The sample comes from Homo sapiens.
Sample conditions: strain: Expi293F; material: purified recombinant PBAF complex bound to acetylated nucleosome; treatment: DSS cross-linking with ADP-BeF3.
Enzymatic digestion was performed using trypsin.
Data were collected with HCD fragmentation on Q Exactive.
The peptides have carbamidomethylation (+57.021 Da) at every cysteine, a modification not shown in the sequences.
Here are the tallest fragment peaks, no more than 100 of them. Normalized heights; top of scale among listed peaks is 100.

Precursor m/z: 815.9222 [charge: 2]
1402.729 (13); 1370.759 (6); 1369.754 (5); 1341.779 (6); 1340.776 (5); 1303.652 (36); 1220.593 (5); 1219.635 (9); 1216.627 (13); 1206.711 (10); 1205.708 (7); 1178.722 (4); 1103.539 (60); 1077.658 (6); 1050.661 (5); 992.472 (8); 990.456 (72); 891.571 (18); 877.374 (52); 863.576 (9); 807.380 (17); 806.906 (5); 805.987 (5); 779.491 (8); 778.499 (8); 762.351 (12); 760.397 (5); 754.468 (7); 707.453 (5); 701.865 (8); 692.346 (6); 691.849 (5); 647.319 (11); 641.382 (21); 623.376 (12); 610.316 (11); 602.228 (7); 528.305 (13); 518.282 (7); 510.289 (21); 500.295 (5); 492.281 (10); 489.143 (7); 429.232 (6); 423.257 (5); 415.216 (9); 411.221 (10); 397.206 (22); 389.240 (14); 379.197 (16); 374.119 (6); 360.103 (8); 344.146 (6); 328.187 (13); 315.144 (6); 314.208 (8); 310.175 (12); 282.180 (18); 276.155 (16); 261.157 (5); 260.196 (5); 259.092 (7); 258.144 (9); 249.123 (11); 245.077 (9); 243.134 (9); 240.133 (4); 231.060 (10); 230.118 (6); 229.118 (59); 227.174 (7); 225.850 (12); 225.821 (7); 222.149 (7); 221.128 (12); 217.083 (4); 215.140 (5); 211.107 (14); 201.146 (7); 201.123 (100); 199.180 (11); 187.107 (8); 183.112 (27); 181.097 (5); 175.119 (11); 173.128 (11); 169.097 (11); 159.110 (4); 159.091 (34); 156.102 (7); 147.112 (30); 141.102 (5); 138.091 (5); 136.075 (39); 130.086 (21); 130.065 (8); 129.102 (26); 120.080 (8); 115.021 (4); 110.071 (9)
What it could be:
1) EVVSLLLDDEELEK - 99%
PTMs: none | Molecular formula: C71H119N15O28 | Monoisotopic mass: 1629.8349 Da | Bond coverage: 12 of 13 | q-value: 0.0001 | From protein: Chromatin-remodeling ATPase INO80 (INO80, Q9ULG1) | Position in protein: 1263-1276 | Taxon: Homo sapiens | Order not fixed by the main ion series: E1-V2
Interpreted peaks: 201.12 -> a2, 990.46 -> y8, 1103.54 -> y9, 229.12 -> b2, 877.37 -> y7, 1303.65 -> y11, 147.11 -> y1, 129.10 -> y1-18, 397.21 -> b4-18, 510.29 -> b5-18, 130.09 -> y1-17, 641.38 -> b6, 276.16 -> y2, 389.24 -> y3, 211.11 -> b2-18, 1402.73 -> y12, 328.19 -> b3, 1216.63 -> y10, 528.31 -> b5, 310.18 -> b3-18, 762.35 -> y6, 623.38 -> b6-18, 169.10 -> internal-VS-18, 199.18 -> internal-LL-28, 647.32 -> y5, 231.06 -> internal-DD, 245.08 -> internal-DE, 258.14 -> y2-18, 243.13 -> internal-EL, 415.22 -> b4, 701.87 -> y12^2+, 360.10 -> internal-DDE, 187.11 -> internal-VS, 314.21 -> internal-SLL, 754.47 -> b7, 489.14 -> internal-DDEE, 518.28 -> y4, 259.09 -> internal-EE, 227.17 -> internal-LL, 344.15 -> internal-LDD, 374.12 -> internal-DEE, 806.91 -> precursor-18^2+, 215.14 -> internal-EL-28, 217.08 -> internal-DE-28